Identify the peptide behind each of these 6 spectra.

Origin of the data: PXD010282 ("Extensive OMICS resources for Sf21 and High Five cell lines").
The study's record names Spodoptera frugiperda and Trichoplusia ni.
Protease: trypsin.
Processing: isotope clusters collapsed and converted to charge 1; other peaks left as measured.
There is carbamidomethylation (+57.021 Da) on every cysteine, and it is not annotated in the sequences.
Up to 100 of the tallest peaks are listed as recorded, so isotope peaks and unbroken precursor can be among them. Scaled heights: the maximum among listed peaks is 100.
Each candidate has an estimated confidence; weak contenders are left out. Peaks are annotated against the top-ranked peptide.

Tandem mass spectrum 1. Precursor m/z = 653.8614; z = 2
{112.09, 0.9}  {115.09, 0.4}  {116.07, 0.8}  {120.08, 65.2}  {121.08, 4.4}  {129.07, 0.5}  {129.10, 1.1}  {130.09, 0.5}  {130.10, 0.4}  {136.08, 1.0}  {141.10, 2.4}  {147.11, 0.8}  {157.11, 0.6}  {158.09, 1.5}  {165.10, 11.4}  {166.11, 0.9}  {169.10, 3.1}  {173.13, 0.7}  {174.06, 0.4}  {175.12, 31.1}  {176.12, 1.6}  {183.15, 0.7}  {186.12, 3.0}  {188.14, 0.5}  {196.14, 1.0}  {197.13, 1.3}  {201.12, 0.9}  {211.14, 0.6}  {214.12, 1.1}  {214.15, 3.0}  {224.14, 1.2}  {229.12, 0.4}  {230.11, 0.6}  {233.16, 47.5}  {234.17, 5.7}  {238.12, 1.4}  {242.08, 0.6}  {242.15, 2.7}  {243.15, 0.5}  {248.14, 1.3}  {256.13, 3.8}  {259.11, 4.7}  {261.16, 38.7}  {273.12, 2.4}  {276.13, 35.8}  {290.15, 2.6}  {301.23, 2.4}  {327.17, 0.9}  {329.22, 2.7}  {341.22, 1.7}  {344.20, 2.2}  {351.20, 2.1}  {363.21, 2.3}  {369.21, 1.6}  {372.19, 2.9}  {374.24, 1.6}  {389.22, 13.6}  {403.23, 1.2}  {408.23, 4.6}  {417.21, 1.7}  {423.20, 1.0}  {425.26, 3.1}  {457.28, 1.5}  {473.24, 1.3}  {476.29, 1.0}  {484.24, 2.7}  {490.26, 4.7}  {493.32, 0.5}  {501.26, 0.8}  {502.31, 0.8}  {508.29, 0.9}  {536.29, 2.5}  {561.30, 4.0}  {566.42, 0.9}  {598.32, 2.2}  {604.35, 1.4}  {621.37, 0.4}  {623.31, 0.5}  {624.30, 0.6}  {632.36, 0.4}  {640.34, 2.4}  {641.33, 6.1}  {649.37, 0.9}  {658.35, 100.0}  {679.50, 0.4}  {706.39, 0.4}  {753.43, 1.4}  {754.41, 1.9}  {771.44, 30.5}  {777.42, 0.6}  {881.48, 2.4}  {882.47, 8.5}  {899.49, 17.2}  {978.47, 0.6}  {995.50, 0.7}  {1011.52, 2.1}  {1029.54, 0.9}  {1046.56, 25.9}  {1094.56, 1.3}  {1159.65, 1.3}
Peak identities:
  175.12 y1+
  290.15 y2+
  403.23 y3+
  490.26 y4+
  561.30 y5+
  658.35 y6+
  771.44 y7+
  899.49 y8+
  1046.56 y9+
  1159.65 y10+
  261.16 b2+
  408.23 b3+
  536.29 b4+
  649.37 b5+
  157.11 y1-H2O+
  158.09 y1-NH3+
  273.12 y2-NH3+
  473.24 y4-NH3+
  640.34 y6-H2O+
  641.33 y6-NH3+
  753.43 y7-H2O+
  754.41 y7-NH3+
  881.48 y8-H2O+
  882.47 y8-NH3+
  1029.54 y9-NH3+
  233.16 a2+
  508.29 a4+
  621.37 a5+
  141.10 int PA-CO
  169.10 int PA
  173.13 int SI-CO
  183.15 int LP-CO
  201.12 int SI
  211.14 int LP
  214.15 int QL-CO
  229.12 int ID
  238.12 int PAS-H2O
  242.15 int QL
  248.14 int FQ-CO
  256.13 int PAS
  276.13 int FQ
  369.21 int LPAS
  389.22 int LFQ
  484.24 int PASID
  112.09 imm(R-NH3)
  120.08 imm(F)
  121.08 imm(F) isotope
  176.12 y1+ isotope
  234.17 a2+ isotope
  243.15 int QL isotope
Candidate: FLFQLPASIDR
P(correct): 0.99
Molecular formula: C62H95N15O16
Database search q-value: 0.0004
Residues whose order the peaks leave open: none

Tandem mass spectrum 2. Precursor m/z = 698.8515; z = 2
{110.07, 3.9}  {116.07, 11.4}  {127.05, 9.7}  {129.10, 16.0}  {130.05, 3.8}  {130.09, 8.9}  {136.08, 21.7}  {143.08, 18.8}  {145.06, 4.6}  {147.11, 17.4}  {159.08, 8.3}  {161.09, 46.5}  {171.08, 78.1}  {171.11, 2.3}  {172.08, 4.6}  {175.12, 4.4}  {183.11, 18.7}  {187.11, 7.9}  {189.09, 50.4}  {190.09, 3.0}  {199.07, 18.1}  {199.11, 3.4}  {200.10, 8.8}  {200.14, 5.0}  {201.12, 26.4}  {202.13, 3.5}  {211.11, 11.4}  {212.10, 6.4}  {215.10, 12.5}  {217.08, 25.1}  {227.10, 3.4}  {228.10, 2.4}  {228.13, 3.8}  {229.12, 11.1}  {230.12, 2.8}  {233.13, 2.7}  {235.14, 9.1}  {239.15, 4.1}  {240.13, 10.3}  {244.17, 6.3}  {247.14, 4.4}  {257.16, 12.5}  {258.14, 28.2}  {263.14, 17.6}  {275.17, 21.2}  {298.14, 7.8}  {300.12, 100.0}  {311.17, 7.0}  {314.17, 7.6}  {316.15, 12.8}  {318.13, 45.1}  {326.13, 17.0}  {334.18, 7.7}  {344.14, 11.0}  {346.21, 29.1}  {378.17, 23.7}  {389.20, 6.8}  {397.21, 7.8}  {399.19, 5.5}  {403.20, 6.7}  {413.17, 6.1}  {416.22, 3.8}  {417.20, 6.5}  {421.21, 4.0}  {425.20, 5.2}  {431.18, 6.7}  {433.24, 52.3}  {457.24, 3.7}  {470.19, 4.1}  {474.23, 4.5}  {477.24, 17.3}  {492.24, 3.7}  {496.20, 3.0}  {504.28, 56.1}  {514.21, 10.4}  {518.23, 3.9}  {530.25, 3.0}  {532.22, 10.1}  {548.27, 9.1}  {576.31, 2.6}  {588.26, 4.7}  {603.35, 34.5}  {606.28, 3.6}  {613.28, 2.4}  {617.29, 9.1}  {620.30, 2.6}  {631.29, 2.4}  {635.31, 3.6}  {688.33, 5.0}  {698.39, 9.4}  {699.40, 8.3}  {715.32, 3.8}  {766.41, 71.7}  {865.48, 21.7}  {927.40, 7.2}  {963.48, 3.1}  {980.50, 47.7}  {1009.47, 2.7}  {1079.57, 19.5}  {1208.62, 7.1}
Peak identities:
  147.11 y1+
  275.17 y2+
  346.21 y3+
  433.24 y4+
  504.28 y5+
  603.35 y6+
  766.41 y7+
  865.48 y8+
  980.50 y9+
  1079.57 y10+
  1208.62 y11+
  189.09 b2+
  318.13 b3+
  417.20 b4+
  532.22 b5+
  631.29 b6+
  129.10 y1-H2O+
  130.09 y1-NH3+
  257.16 y2-H2O+
  258.14 y2-NH3+
  416.22 y4-NH3+
  963.48 y9-NH3+
  171.08 b2-H2O+
  300.12 b3-H2O+
  399.19 b4-H2O+
  514.21 b5-H2O+
  613.28 b6-H2O+
  161.09 a2+
  389.20 a4+
  159.08 int AS
  171.11 int VA
  187.11 int VD-CO
  199.07 int SE-H2O
  200.10 int AQ
  201.12 int EV-CO
  211.11 int EV-H2O
  215.10 int VD
  217.08 int SE
  229.12 int EV
  235.14 int VY-CO
  263.14 int VY
  298.14 int SEV-H2O
  314.17 int VDV
  316.15 int SEV
  326.13 int EVD-H2O
  334.18 int YVA
  344.14 int EVD
  378.17 int DVY
  421.21 int YVAS
  431.18 int SEVD
  477.24 int VDVY
  136.08 imm(Y)
  172.08 b2-H2O+ isotope
  190.09 b2+ isotope
  202.13 int EV-CO isotope
Candidate: TSEVDVYVASAQK
P(correct): 0.99
Molecular formula: C60H97N15O23
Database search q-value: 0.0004
Residues whose order the peaks leave open: T1-S2

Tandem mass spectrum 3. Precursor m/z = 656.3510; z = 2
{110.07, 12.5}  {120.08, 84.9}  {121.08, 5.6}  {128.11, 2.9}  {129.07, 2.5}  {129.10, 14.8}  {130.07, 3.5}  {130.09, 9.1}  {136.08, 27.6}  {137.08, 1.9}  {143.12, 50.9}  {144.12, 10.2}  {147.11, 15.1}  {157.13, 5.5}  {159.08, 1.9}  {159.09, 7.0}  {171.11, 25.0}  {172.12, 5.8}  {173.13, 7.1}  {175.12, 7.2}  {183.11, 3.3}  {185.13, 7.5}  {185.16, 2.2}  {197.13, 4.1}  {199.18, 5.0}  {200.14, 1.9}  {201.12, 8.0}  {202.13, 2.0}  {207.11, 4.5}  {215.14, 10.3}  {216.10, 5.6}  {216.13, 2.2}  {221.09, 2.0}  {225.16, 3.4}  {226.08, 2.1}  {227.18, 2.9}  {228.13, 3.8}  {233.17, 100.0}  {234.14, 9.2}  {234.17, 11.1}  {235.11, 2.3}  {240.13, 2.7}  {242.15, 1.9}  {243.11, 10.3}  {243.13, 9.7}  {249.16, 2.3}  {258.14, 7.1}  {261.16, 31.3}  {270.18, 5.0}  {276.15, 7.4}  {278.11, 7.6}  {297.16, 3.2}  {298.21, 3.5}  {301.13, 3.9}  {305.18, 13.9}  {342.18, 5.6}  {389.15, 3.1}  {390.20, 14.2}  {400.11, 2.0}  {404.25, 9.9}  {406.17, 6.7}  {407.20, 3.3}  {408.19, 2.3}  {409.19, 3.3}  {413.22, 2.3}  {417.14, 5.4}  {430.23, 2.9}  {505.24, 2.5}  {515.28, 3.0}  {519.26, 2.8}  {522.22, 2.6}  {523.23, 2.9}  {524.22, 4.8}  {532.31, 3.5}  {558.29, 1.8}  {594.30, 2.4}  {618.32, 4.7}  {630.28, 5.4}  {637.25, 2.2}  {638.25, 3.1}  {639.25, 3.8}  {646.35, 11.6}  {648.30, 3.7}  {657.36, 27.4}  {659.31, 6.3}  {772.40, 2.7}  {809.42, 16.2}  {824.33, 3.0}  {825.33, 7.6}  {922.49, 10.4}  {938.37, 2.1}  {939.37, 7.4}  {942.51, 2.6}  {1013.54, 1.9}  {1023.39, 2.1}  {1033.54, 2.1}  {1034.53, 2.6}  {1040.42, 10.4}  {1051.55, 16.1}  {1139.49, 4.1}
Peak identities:
  147.11 y1+
  234.14 y2+
  305.18 y3+
  404.25 y4+
  532.31 y5+
  646.35 y6+
  809.42 y7+
  922.49 y8+
  1051.55 y9+
  261.16 b2+
  390.20 b3+
  129.10 y1-H2O+
  130.09 y1-NH3+
  216.13 y2-H2O+
  515.28 y5-NH3+
  258.14 y5-NH3++
  1033.54 y9-H2O+
  233.17 a2+
  143.12 int VA-CO
  159.08 int AS
  171.11 int VA
  200.14 int QV-CO
  215.14 int IE-CO
  228.13 int QV
  243.11 int NQ
  243.13 int IE
  278.11 int YN
  342.18 int NQV
  406.17 int YNQ
  413.22 int NQVA
  505.24 int YNQV
  519.26 int LYNQ
  120.08 imm(F)
  136.08 imm(Y)
  121.08 imm(F) isotope
  137.08 imm(Y) isotope
  144.12 int VA-CO isotope
  172.12 int VA isotope
  234.17 a2+ isotope
Candidate: FIELYNQVASK
P(correct): 0.99
Molecular formula: C61H94N14O18
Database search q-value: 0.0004
Residues whose order the peaks leave open: F1-I2

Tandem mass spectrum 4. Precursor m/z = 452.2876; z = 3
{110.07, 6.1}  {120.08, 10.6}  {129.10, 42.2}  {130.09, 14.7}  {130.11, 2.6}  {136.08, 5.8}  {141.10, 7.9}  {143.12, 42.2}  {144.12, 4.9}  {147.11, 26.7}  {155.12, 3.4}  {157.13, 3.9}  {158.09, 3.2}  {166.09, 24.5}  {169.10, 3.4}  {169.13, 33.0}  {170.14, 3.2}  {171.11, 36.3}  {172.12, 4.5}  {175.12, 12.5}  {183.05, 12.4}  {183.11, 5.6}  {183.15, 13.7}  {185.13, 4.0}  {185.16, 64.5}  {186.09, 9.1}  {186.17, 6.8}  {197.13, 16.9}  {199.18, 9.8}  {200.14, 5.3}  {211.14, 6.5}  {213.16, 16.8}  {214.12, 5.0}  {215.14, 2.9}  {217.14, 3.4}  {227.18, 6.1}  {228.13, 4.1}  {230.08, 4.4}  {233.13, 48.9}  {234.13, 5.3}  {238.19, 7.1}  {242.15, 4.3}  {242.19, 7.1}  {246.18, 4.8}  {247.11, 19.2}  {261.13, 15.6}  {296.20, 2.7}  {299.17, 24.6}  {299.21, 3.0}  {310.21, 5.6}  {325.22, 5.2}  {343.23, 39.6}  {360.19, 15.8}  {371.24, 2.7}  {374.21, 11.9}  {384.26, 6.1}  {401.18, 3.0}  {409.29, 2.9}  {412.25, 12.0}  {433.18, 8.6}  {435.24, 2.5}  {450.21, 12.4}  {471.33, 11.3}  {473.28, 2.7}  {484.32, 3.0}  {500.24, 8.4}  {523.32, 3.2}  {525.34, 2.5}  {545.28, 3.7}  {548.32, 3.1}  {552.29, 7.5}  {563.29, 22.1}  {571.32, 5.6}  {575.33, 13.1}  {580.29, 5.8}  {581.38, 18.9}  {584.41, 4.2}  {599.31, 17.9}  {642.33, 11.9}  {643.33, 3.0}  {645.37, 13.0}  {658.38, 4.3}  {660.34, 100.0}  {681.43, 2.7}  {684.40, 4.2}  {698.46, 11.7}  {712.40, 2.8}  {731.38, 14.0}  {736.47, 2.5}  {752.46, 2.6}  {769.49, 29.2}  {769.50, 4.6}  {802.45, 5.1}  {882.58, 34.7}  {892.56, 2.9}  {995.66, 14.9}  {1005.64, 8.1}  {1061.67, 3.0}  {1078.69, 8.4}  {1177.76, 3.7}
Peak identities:
  147.11 y1+
  246.18 y2+
  343.23 y3+
  471.33 y4+
  584.41 y5+
  698.46 y6+
  769.49 y7+
  882.58 y8+
  995.66 y9+
  213.16 b2+
  360.19 b3+
  473.28 b4+
  129.10 y1-H2O+
  130.09 y1-NH3+
  325.22 y3-H2O+
  681.43 y6-NH3+
  752.46 y7-NH3+
  1078.69 y10-CH4SO+
  1177.76 y11-CH4SO+
  296.20 b3-CH4SO+
  185.16 a2+
  299.17 int LAN
  374.21 int M[Oxidation]IL
  412.25 int ILAN
  130.11 y1-H2O+ isotope
  186.17 a2+ isotope
Candidate: IVM[Oxidation]ILANLKPVK
P(correct): 0.99
Molecular formula: C63H115N15O15S
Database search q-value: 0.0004
Residues whose order the peaks leave open: I1-V2

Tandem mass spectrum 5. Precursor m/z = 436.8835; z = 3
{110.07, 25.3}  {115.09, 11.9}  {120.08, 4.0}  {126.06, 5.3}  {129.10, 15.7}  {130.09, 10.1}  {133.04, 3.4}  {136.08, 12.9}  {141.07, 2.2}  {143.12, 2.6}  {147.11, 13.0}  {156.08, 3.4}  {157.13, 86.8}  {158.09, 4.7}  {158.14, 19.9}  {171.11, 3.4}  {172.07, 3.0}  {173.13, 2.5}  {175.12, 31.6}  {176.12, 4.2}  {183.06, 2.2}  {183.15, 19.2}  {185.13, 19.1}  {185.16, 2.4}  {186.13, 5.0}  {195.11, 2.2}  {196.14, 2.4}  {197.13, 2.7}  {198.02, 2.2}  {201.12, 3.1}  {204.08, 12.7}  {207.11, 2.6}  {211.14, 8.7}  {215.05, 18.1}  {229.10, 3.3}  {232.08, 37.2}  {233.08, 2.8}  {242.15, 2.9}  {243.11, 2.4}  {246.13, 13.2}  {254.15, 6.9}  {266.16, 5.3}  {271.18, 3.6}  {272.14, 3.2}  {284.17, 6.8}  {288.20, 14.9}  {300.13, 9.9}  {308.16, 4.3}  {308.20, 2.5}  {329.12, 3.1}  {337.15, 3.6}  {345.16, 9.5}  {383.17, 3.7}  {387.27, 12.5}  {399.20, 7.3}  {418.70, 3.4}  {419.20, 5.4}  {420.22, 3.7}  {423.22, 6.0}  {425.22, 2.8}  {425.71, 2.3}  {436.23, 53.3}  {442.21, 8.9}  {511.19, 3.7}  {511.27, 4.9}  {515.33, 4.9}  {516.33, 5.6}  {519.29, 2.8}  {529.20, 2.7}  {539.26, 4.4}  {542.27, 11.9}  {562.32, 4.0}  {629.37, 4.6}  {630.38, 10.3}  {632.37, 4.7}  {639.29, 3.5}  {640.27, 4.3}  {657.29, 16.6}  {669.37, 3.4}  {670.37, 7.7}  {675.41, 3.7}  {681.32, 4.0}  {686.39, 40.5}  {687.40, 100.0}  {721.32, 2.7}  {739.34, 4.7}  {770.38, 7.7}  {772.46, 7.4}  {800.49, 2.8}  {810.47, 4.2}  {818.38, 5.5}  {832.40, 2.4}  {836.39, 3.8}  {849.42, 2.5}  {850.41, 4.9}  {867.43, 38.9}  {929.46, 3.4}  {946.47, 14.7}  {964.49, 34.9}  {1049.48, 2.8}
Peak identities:
  147.11 y1+
  284.17 y2+
  542.27 y5+
  657.29 y6+
  770.38 y7+
  867.43 y8+
  964.49 y9+
  232.08 b2+
  345.16 b3+
  442.21 b4+
  539.26 b5+
  129.10 y1-H2O+
  130.09 y1-NH3+
  266.16 y2-H2O+
  639.29 y6-H2O+
  640.27 y6-NH3+
  849.42 y8-H2O+
  850.41 y8-NH3+
  425.71 y8-NH3++
  946.47 y9-H2O+
  204.08 a2+
  511.27 a5+
  308.20 int IPP
  423.22 int PPLD
  110.07 imm(H)
  133.04 imm(C(cam))
  233.08 b2+ isotope
Candidate: ACIPPLDGSNHK
P(correct): 0.99
Molecular formula: C55H89N17O18S
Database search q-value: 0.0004
Residues whose order the peaks leave open: A1-C2, G8-N10

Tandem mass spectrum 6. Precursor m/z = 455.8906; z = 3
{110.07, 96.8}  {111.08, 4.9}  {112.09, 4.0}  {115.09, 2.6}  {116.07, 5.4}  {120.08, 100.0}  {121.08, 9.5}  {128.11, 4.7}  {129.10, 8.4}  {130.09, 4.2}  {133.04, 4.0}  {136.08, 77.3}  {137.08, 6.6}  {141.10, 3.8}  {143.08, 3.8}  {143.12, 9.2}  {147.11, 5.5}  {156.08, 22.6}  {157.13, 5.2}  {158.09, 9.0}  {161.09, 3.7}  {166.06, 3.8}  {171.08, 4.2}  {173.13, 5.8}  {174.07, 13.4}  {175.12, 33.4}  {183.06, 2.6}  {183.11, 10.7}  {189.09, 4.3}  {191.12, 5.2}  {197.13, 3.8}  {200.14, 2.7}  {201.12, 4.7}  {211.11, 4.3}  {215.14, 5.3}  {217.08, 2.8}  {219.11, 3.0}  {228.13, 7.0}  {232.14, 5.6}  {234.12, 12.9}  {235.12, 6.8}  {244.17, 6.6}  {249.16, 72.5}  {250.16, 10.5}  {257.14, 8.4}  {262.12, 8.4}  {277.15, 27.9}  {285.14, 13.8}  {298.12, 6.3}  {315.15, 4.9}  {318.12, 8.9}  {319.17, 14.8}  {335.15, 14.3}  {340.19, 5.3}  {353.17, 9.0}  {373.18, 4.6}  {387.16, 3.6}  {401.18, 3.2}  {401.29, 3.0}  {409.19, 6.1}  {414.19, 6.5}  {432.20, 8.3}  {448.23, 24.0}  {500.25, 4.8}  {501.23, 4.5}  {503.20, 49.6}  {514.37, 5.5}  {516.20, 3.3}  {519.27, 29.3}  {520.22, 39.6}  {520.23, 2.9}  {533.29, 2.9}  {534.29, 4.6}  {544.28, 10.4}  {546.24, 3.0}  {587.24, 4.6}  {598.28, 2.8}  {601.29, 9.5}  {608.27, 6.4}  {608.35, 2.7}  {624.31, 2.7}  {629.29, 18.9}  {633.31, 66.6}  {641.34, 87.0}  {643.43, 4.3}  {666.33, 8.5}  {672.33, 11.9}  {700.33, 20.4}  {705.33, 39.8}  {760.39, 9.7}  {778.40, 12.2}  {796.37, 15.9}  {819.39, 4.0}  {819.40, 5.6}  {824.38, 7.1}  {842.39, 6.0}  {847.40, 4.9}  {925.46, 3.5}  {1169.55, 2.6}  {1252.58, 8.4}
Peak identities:
  175.12 y1+
  335.15 y2+
  448.23 y3+
  519.27 y4+
  1252.58 y10+
  500.25 b4+
  629.29 b5+
  315.15 b5++
  700.33 b6+
  847.40 b7+
  158.09 y1-NH3+
  318.12 y2-NH3+
  211.11 b2-H2O+
  201.12 a2+
  601.29 a5+
  672.33 a6+
  819.40 a7+
  401.18 int RDE
  516.20 int DRDE
  112.09 imm(R-NH3)
  120.08 imm(F)
  133.04 imm(C(cam))
  121.08 imm(F) isotope
Candidate: IDRDEAFALCR
P(correct): 0.99
Molecular formula: C57H92N18O19S
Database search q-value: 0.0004
Residues whose order the peaks leave open: D2-D4